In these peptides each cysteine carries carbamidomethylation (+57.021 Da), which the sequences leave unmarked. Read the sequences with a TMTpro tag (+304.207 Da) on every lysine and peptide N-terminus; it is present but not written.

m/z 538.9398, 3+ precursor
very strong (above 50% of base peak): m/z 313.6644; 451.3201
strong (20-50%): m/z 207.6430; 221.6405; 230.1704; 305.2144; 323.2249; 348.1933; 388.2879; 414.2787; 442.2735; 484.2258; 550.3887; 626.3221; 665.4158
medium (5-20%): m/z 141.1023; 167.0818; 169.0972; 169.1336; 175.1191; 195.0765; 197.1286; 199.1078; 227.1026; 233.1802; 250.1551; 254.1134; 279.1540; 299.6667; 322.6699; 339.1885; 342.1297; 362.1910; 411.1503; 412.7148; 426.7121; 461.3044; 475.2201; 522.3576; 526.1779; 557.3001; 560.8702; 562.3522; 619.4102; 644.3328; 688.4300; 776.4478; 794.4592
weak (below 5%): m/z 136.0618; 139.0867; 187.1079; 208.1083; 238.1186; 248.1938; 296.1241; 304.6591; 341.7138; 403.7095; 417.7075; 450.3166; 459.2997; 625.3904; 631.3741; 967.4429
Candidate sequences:
  HDS(ph)PEDVK (almost certain)
Modifications: phosphorylation on S3
Formula: C54[13C]14H110N13[15N]4O25P
Precursor mass error: +1.7 ppm
Share of listed intensity explained: 54%
Bonds covered: 6 of 7
Source protein: Stress-induced-phosphoprotein 1 (Stip1, Q60864)
Residues: 479-486
Neutral mass: 1613.798 Da
Order not shown by the fragments: S3-P4
Peak labels: 199.1078 [internal PE-CO]; 221.6405 [b1²⁺]; 227.1026 [internal PE]; 279.1540 [b2²⁺]; 305.2144 [cleaved tag]; 313.6644 [b3-H3PO4²⁺]; 342.1297 [internal PED]; 362.1910 [b4-H3PO4²⁺]; 414.2787 [a1]; 426.7121 [b5-H3PO4²⁺]; 442.2735 [b1]; 451.3201 [y1]; 484.2258 [b6-H3PO4²⁺]; 550.3887 [y2]; 557.3001 [b2]; 626.3221 [b3-H3PO4]; 665.4158 [y3]; 776.4478 [y4-H2O]; 794.4592 [y4]; 967.4429 [b6-H3PO4]

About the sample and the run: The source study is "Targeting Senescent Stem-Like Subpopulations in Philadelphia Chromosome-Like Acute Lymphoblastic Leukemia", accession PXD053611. Organism(s): Mus musculus. Enzyme: trypsin. Instrument: Q Exactive HF, HCD.